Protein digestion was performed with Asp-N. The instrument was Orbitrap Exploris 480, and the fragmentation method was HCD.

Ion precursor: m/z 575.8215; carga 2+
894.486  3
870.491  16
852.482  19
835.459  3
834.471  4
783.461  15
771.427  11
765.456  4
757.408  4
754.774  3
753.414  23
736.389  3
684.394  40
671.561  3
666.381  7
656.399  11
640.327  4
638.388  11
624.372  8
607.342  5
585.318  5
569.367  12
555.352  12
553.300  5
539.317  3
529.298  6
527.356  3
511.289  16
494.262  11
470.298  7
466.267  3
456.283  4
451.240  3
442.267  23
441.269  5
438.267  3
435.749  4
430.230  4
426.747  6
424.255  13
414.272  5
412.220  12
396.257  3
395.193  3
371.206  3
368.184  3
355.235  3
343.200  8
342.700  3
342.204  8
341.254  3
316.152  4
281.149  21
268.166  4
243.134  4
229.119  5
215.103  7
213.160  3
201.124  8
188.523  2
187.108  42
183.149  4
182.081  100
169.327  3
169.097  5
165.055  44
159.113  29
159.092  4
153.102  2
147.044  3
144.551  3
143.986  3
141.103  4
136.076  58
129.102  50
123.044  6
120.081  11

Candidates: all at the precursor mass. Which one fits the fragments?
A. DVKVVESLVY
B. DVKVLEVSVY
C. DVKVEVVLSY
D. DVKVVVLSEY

Final answer: B, DVKVLEVSVY.

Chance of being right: 0.99
Matched peaks:
| m/z | ion |
|---|---|
| 136.076 | Y immonium |
| 182.081 | y1 |
| 187.108 | a2 |
| 201.124 | int(EV-CO) |
| 213.160 | int(VL) |
| 215.103 | b2 |
| 229.119 | int(EV) |
| 243.134 | int(LE) |
| 281.149 | y2 |
| 316.152 | int(EVS) |
| 341.254 | int(KVL) |
| 342.204 | int(VLE) |
| 342.700 | b6++ |
| 343.200 | b3 |
| 368.184 | y3 |
| 414.272 | a4 |
| 424.255 | b4-H2O |
| 426.747 | b8-H2O++ |
| 435.749 | b8++ |
| 441.269 | int(VLEV) |
| 442.267 | b4 |
| 470.298 | int(KVLE) |
| 527.356 | a5 |
| 555.352 | b5 |
| 656.399 | a6 |
| 666.381 | b6-H2O |
| 684.394 | b6 |
| 765.456 | b7-H2O |
| 783.461 | b7 |
| 852.482 | b8-H2O |
| 870.491 | b8 |